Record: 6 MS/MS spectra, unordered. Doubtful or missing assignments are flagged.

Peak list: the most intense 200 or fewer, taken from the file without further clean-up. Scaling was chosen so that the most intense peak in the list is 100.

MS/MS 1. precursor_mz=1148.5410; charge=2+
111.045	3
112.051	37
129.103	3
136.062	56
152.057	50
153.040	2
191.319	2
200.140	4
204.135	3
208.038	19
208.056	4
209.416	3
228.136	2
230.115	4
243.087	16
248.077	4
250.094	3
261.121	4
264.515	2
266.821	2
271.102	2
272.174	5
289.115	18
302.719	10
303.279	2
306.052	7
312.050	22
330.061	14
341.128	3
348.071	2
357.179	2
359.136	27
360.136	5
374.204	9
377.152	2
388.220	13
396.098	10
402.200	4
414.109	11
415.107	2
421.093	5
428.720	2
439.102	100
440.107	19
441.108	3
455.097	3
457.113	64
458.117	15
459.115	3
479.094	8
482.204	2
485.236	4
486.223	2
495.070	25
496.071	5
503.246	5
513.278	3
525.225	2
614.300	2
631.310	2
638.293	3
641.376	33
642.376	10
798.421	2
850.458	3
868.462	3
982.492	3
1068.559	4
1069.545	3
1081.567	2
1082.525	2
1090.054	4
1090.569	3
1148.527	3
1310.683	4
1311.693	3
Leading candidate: SSNITQGQAGGAGSLGTS(ph)PRPSGK at M+1, probability 80%
Measured neutral mass: 2295.067 Da (M+1 peak)
Peak identities:
129.103 → y1-H2O
204.135 → y2
261.121 → a3
271.102 → b3-H2O
289.115 → b3
374.204 → a4
388.220 → y4
402.200 → b4
485.236 → b5-H2O
486.223 → b5-NH3
503.246 → b5
631.310 → b6
641.376 → y6
642.376 → y6 13C
868.462 → y9-H3PO4
1310.683 → y15-H3PO4
1311.693 → y15-H3PO4 13C

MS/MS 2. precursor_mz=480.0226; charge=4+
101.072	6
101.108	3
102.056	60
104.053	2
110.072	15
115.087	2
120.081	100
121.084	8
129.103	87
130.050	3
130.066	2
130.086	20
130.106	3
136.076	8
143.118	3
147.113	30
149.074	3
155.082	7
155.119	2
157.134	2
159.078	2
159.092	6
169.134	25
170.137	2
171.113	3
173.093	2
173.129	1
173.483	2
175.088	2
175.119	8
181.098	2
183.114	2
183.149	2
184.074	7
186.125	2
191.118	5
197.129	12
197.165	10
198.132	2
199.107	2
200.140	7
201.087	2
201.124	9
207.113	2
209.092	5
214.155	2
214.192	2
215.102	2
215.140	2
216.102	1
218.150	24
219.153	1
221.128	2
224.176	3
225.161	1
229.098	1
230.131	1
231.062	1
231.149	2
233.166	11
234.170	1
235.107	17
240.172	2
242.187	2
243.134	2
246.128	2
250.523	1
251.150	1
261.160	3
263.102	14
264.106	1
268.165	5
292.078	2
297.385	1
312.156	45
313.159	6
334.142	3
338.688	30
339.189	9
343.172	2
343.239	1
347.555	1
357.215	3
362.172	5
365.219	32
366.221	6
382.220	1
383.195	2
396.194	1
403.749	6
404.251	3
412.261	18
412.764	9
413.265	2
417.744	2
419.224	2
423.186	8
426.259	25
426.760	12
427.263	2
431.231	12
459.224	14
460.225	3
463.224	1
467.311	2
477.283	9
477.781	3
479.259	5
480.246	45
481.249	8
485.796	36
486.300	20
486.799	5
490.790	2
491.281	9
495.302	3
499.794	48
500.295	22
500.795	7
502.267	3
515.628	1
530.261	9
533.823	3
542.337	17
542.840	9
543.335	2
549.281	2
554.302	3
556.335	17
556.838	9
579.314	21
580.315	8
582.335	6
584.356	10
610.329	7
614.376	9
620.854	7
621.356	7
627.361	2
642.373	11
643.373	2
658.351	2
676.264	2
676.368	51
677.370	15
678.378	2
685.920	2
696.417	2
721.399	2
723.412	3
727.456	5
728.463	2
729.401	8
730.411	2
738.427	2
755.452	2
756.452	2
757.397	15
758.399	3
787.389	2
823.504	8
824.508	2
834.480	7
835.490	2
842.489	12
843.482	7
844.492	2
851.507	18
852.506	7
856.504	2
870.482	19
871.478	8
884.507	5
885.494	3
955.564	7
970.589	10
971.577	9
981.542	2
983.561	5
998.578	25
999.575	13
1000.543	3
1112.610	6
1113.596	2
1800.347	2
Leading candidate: KLDARPGLFLEPVDFAK at M+1, probability 99%
Measured neutral mass: 1916.061 Da (M+1 peak) | Residues whose order the peaks leave open: K1-L2, A4-R5, P6-G7, V13-D14
Peak identities:
101.108 → a1
102.056 → imm. E
120.081 → imm. F
121.084 → imm. F 13C
129.103 → y1-H2O
130.086 → y1-NH3
143.118 → int GL-CO
147.113 → y1
155.082 → int PG
169.134 → int PV-CO
170.137 → int PV-CO 13C
171.113 → int GL
183.114 → y3^2
197.129 → int PV
198.132 → int PV 13C
200.140 → y2-H2O
201.124 → y2-NH3
214.192 → a2
215.102 → int VD
215.140 → int LE-CO
218.150 → y2
219.153 → y2 13C
224.176 → b2-H2O
225.161 → b2-NH3
233.166 → int LF-CO
234.170 → int LF-CO 13C
235.107 → int DF-CO
242.187 → b2
243.134 → int LE
261.160 → int LF
263.102 → int DF
264.106 → int DF 13C
268.165 → int PGL
312.156 → int PVD
313.159 → int PVD 13C
334.142 → int DFA
338.688 → y6^2
339.189 → y6^2 13C
343.172 → int DAR
357.215 → b3
362.172 → int VDF
365.219 → y3
366.221 → y3 13C
382.220 → int ARPG
417.744 → b8-NH3^2
426.259 → b8^2
426.760 → b8^2 13C
427.263 → b8^2 13C2
459.224 → int PVDF
460.225 → int PVDF 13C
463.224 → y4-NH3
490.790 → b9-H2O^2
491.281 → b9-NH3^2
499.794 → b9^2
500.295 → b9^2 13C
500.795 → b9^2 13C2
530.261 → int PVDFA
556.335 → b10^2
556.838 → b10^2 13C
579.314 → y5
580.315 → y5 13C
584.356 → b5
620.854 → b11^2
621.356 → b11^2 13C
658.351 → y6-H2O
676.368 → y6
677.370 → y6 13C
678.378 → y6 13C2
721.399 → b7-NH3
738.427 → b7
834.480 → b8-NH3
835.490 → b8-NH3 13C
851.507 → b8
852.506 → b8 13C
970.589 → a9
998.578 → b9
999.575 → b9 13C

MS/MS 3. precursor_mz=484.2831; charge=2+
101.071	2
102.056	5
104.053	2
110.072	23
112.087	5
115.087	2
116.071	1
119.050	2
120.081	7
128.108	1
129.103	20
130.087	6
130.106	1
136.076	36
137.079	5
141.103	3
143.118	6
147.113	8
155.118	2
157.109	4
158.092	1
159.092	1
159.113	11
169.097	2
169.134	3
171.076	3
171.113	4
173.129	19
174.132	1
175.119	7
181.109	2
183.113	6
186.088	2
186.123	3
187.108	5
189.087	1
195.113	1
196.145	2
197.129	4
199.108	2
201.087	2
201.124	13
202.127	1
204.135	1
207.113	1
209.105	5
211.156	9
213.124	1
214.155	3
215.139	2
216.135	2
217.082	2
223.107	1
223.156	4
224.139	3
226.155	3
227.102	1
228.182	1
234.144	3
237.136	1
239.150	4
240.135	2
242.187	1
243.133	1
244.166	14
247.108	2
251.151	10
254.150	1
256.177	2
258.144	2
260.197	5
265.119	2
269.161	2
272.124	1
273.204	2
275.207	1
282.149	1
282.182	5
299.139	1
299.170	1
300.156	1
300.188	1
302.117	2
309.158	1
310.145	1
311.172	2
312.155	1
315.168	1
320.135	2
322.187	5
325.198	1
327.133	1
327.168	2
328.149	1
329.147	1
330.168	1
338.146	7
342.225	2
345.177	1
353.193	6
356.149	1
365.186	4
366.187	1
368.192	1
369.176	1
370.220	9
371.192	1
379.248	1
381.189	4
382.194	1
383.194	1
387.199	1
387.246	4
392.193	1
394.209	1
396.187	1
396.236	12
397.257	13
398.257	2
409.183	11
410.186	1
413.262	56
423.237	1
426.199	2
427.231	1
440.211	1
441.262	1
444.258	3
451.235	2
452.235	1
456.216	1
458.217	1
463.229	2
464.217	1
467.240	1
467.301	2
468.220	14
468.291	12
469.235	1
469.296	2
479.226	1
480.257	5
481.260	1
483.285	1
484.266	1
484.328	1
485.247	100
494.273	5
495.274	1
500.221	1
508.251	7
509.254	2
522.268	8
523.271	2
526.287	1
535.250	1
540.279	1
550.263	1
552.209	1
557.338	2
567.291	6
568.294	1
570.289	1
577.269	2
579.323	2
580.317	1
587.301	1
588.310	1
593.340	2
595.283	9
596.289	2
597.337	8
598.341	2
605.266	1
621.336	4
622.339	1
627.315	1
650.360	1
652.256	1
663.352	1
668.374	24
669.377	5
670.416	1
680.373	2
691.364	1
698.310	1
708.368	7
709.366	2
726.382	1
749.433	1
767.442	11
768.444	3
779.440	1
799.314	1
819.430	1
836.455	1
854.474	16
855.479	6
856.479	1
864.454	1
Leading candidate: ISVAEAHLK, probability 99%
Measured neutral mass: 966.552 Da | Residues whose order the peaks leave open: none
Peak identities:
102.056 → imm. E
110.072 → imm. H
129.103 → y1-H2O
130.087 → y1-NH3
130.106 → y1-H2O 13C
147.113 → y1
173.129 → a2
174.132 → a2 13C
183.113 → b2-H2O
201.124 → b2
202.127 → b2 13C
240.135 → int SVA-H2O
242.187 → y2-H2O
258.144 → int SVA
260.197 → y2
272.124 → int AEA
282.182 → b3-H2O
299.170 → y5^2
300.156 → int VAE
320.135 → int EAH-H2O
322.187 → int AHL
338.146 → int EAH
371.192 → int VAEA
379.248 → y3-H2O
397.257 → y3
398.257 → y3 13C
409.183 → int AEAH
410.186 → int AEAH 13C
468.291 → y4
469.296 → y4 13C
579.323 → y5-H2O
597.337 → y5
598.341 → y5 13C
650.360 → y6-H2O
668.374 → y6
669.377 → y6 13C
680.373 → a7
708.368 → b7
709.366 → b7 13C
749.433 → y7-H2O
767.442 → y7
768.444 → y7 13C
854.474 → y8
855.479 → y8 13C
856.479 → y8 13C2

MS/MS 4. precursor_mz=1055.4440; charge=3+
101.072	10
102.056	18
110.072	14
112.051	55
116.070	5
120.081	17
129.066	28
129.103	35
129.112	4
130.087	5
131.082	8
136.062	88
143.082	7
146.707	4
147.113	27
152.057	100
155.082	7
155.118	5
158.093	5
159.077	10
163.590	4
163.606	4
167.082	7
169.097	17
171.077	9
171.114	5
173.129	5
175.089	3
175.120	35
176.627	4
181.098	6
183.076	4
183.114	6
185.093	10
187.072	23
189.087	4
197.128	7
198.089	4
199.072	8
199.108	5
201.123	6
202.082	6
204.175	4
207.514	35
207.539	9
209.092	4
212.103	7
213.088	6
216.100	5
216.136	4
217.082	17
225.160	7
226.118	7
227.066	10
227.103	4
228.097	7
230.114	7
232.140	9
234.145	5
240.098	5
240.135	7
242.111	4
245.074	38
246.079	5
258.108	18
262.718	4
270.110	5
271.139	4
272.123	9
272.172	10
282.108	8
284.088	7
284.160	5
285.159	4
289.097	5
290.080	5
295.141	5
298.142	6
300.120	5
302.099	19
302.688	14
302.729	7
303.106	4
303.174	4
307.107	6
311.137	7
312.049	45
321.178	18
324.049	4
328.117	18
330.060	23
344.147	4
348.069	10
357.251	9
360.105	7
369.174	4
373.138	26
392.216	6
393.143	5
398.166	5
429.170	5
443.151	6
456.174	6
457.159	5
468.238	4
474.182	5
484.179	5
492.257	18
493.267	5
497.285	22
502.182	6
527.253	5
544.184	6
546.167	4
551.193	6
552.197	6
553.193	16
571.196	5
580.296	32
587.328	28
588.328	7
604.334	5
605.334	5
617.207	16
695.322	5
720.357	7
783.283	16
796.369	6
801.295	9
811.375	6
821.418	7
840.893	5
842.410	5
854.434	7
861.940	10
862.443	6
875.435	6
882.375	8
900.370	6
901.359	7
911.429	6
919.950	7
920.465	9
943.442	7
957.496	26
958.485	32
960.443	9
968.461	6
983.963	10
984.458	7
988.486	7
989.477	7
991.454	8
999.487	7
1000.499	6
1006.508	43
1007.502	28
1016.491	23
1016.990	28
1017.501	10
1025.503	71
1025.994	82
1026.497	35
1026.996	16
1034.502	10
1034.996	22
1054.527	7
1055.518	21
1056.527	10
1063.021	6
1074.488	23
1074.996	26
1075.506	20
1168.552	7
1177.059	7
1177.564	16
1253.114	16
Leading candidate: AGEDEDTTVPDDASIRS(ph)HT(ph)PLTDSTASSK at M+1, probability 50% or AGEDEDTTVPDDAS(ph)IRSHT(ph)PLTDSTASSK at M+1, probability 25% or AGEDEDTTVPDDAS(ph)IRS(ph)HTPLTDSTASSK at M+1, probability 10%
The fragments leave the site open.
Measured neutral mass: 3163.310 Da (M+1 peak)
Peak identities for the leading candidate:
101.072 → a2
102.056 → imm. E
110.072 → imm. H
129.066 → b2
129.103 → y1-H2O
130.087 → y1-NH3
147.113 → y1
216.136 → y2-H2O
230.114 → a3
234.145 → y2
240.098 → b3-H2O
258.108 → b3
321.178 → y3
373.138 → b4
392.216 → y4
474.182 → a5
493.267 → y5
502.182 → b5
580.296 → y6
617.207 → b6
695.322 → y7
796.369 → y8
801.295 → b8-H2O
900.370 → b9-H2O
988.486 → y10-H2O
989.477 → y10-NH3
1006.508 → y10
1074.488 → y20-H3PO4^2
1074.996 → y20-H3PO4^2 13C
1075.506 → y20-H3PO4^2 13C2

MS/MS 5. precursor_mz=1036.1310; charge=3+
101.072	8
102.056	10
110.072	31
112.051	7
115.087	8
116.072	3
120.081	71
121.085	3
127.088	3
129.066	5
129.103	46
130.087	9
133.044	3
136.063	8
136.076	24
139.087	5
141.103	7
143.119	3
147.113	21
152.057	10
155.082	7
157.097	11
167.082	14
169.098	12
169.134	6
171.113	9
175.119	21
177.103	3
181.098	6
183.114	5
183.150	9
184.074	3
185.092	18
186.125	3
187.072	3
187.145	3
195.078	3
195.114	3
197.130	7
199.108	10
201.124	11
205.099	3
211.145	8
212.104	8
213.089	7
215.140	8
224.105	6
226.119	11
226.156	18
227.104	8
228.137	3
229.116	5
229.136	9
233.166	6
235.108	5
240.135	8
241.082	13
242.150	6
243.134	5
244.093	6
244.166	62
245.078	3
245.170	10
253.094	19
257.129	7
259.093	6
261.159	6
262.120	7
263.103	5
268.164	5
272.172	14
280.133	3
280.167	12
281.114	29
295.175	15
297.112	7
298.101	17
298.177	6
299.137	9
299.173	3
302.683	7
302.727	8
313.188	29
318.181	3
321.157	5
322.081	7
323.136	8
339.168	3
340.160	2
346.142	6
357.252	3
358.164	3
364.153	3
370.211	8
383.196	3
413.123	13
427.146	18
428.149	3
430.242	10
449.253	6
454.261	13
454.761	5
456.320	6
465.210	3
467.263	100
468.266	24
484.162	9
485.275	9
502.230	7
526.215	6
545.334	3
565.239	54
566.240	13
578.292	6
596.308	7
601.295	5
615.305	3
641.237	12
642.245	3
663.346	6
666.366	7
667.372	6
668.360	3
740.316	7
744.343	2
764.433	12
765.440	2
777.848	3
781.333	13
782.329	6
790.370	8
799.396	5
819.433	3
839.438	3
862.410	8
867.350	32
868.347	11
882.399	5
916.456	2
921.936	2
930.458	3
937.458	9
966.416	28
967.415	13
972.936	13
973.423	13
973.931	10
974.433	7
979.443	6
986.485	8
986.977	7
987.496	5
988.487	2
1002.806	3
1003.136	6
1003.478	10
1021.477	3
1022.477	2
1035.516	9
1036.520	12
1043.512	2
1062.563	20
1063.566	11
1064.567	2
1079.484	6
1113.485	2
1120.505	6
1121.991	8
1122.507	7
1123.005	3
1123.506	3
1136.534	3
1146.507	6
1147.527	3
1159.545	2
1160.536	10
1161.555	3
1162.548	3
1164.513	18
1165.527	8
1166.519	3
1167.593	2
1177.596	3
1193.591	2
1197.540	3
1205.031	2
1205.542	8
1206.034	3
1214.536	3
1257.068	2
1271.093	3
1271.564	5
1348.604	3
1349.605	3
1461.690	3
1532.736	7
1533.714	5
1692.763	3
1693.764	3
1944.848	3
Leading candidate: YSDTREDVPTPSLAC(cam)HDPSNPSIPGS(ph)PK at M+2, probability 90%
Measured neutral mass: 3105.371 Da (M+2 peak) | Residues whose order the peaks leave open: Y1-D7, P9-T10, P11-S12, H16-D17, P18-N20, P21-I23, P24-S26
Peak identities:
102.056 → imm. E
110.072 → imm. H
129.103 → y1-H2O
130.087 → y1-NH3
133.044 → imm. C(cam)
136.076 → imm. Y
147.113 → y1
157.097 → y3-H3PO4^2
226.156 → y2-H2O
244.166 → y2
245.170 → y2 13C
268.164 → int IPG
280.167 → int VPT-H2O
298.177 → int VPT
299.137 → int PSN
313.188 → y3-H3PO4
322.081 → int PGS(ph)
370.211 → y4-H3PO4
383.196 → int PTPS
413.123 → int C(cam)HD
467.263 → y5-H3PO4
468.266 → y5-H3PO4 13C
484.162 → int AC(cam)HD
502.230 → int DTRE
565.239 → y5
566.240 → y5 13C
596.308 → int PSNPSI
764.433 → y8-H3PO4
765.440 → y8-H3PO4 13C
862.410 → y8
867.350 → b7
868.347 → b7 13C
921.936 → y18-H3PO4^2
966.416 → b8
967.415 → b8 13C
972.936 → b17^2
1002.806 → precursor-H3PO4^3
1003.136 → precursor-H3PO4^3 13C
1003.478 → precursor-H3PO4^3 13C2
1062.563 → y11-H3PO4
1063.566 → y11-H3PO4 13C
1064.567 → y11-H3PO4 13C2
1113.485 → b20-NH3^2
1121.991 → b20^2
1146.507 → b10-H2O
1160.536 → y11
1164.513 → b10
1177.596 → y12-H3PO4
1205.031 → b22-H2O^2
1205.542 → b22-H2O^2 13C
1206.034 → b22-H2O^2 13C2
1348.604 → b12
1349.605 → b12 13C
1461.690 → b13
1532.736 → b14
1692.763 → b15
1693.764 → b15 13C
1944.848 → b17

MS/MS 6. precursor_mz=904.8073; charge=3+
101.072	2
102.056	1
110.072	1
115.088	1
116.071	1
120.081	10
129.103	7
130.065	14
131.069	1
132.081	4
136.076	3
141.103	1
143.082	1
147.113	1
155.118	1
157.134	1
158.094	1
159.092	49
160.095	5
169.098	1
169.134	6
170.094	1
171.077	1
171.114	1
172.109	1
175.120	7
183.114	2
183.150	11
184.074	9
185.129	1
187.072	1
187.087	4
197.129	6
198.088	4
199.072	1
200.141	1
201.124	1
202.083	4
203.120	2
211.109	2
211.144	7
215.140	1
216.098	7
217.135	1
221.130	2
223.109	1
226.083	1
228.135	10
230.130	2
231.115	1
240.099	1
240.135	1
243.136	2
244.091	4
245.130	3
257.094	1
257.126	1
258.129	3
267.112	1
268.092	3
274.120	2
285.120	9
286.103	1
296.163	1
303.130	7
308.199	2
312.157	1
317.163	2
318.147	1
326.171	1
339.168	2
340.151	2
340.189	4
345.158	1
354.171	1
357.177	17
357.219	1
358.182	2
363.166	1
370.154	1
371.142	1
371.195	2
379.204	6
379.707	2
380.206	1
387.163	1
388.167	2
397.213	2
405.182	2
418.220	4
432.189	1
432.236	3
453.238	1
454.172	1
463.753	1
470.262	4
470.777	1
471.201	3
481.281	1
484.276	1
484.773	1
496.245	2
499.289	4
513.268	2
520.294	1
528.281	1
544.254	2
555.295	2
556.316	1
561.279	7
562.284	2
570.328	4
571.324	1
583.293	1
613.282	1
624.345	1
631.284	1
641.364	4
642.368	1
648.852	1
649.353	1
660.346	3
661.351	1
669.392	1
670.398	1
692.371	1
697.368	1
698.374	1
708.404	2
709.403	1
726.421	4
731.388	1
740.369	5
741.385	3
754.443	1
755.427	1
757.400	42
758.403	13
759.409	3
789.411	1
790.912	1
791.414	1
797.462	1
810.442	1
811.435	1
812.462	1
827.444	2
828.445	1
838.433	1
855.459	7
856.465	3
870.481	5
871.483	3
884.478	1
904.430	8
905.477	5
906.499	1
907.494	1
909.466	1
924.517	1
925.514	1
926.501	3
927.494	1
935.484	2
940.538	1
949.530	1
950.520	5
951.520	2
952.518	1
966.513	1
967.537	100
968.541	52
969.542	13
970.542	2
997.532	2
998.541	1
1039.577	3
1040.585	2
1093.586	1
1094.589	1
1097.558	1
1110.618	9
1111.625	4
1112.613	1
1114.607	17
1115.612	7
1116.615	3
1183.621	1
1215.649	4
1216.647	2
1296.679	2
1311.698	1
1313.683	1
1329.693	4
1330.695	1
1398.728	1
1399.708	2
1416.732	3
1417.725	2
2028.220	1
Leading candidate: INELKQEIAAWSNTFPLPVE(me)GWR, probability 85%
Measured neutral mass: 2711.400 Da | Residues whose order the peaks leave open: I1-N2, K5-Q6, I8-A9, G21-W22
Peak identities:
101.072 → imm. Q
102.056 → imm. E
115.088 → int AA-CO
120.081 → imm. F
143.082 → int AA
157.134 → int IA-CO
158.094 → y1-NH3
159.092 → imm. W
160.095 → imm. W 13C
169.134 → int PV-CO
175.120 → y1
183.150 → int PL-CO
184.074 → int SN-H2O
185.129 → int IA
197.129 → int PV
198.088 → int NT-H2O
200.141 → a2
202.083 → int SN
211.109 → b2-NH3
211.144 → int PL
215.140 → int EL-CO
216.098 → int NT
217.135 → int FP-CO
226.083 → int NE-H2O
228.135 → b2
243.136 → int EL
244.091 → int NE
245.130 → int FP
274.120 → int WS
285.120 → int SNT-H2O
303.130 → int SNT
308.199 → int PLP
339.168 → b3-H2O
340.151 → b3-NH3
340.189 → int PVE(me)
345.158 → int AWS
357.177 → b3
358.182 → b3 13C
363.166 → int NTF
371.195 → int QEI
379.204 → y6^2
379.707 → y6^2 13C
380.206 → y6^2 13C2
418.220 → y3
453.238 → b4-NH3
470.262 → b4
484.276 → y8^2
484.773 → y8^2 13C
499.289 → int ELKQ
520.294 → b9^2
544.254 → y4-NH3
561.279 → y4
562.284 → y4 13C
648.852 → b11^2
649.353 → b11^2 13C
660.346 → y5
661.351 → y5 13C
692.371 → b12^2
708.404 → b6-H2O
709.403 → b6-H2O 13C
726.421 → b6
740.369 → y6-NH3
757.400 → y6
758.403 → y6 13C
759.409 → y6 13C2
790.912 → b14-H2O^2
791.414 → b14-H2O^2 13C
838.433 → b7-NH3
855.459 → b7
856.465 → b7 13C
870.481 → y7
871.483 → y7 13C
949.530 → y8-H2O
967.537 → y8
968.541 → y8 13C
969.542 → y8 13C2
970.542 → y8 13C3
1039.577 → b9
1040.585 → b9 13C
1093.586 → b10-NH3
1094.589 → b10-NH3 13C
1110.618 → b10
1111.625 → b10 13C
1114.607 → y9
1115.612 → y9 13C
1116.615 → y9 13C2
1215.649 → y10
1216.647 → y10 13C
1311.698 → y11-H2O
1329.693 → y11
1330.695 → y11 13C
1398.728 → y12-H2O
1399.708 → y12-NH3
1416.732 → y12
1417.725 → y12 13C

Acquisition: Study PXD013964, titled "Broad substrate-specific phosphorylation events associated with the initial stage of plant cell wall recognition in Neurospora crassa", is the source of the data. The sample analysed here came from Neurospora crassa. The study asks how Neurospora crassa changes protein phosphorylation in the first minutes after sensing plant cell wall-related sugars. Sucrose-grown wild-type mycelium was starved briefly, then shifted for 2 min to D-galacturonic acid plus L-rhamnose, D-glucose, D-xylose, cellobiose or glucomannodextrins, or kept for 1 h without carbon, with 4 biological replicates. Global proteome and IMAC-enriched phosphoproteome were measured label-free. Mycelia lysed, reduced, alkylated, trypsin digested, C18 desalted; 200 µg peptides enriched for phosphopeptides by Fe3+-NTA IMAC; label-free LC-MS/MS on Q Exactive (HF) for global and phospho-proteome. Enzyme used for proteolysis: trypsin.